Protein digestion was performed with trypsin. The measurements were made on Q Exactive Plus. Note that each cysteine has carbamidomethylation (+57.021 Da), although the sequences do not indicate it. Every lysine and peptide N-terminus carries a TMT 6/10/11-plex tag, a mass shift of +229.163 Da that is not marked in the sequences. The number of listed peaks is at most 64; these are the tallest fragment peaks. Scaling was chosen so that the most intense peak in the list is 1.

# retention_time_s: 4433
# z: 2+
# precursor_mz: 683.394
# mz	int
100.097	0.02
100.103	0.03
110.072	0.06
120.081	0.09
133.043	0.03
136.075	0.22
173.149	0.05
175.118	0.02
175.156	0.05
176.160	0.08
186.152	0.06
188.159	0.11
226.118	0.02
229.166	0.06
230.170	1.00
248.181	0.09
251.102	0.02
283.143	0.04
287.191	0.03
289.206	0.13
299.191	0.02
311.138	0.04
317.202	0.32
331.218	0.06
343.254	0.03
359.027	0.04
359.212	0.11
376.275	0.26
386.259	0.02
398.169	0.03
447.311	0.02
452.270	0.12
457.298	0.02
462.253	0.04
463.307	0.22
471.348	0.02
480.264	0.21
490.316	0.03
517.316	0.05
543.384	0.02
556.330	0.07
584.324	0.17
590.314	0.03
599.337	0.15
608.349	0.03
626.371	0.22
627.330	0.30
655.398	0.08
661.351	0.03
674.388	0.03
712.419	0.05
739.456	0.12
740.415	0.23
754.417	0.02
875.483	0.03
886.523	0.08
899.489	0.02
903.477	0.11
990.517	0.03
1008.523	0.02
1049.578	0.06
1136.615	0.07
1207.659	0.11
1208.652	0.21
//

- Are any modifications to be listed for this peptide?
  Negative.

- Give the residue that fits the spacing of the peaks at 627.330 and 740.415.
  Subtraction gives 113.085, which matches the residue mass of leucine or isoleucine (L/I) (113.084).

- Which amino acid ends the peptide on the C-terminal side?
  That is lysine (K).

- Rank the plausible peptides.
  SYFLYSK [0.99]

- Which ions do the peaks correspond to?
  {"230.17": "cleaved tag", "317.20": "b1", "627.33": "b3", "376.28": "y1", "740.42": "b4", "626.37": "y3", "463.31": "y2", "136.08": "Y immonium", "480.26": "b2", "599.34": "a3", "289.21": "a1", "739.46": "y4", "452.27": "a2", "903.48": "b5", "120.08": "F immonium", "886.52": "y5", "1049.58": "y6", "712.42": "a4", "462.25": "b2-H2O", "311.14": "int. YF", "283.14": "int. YF-CO", "674.39": "parent-H2O^2", "875.48": "a5", "990.52": "b6", "251.10": "int. YS"}

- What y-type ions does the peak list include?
  y1, y2, y3, y4, y5 and y6.

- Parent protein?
  Ig-like domain-containing protein (A0A3Q1M3L6), residues 311 to 317; it is shared, with other genes numbering 2.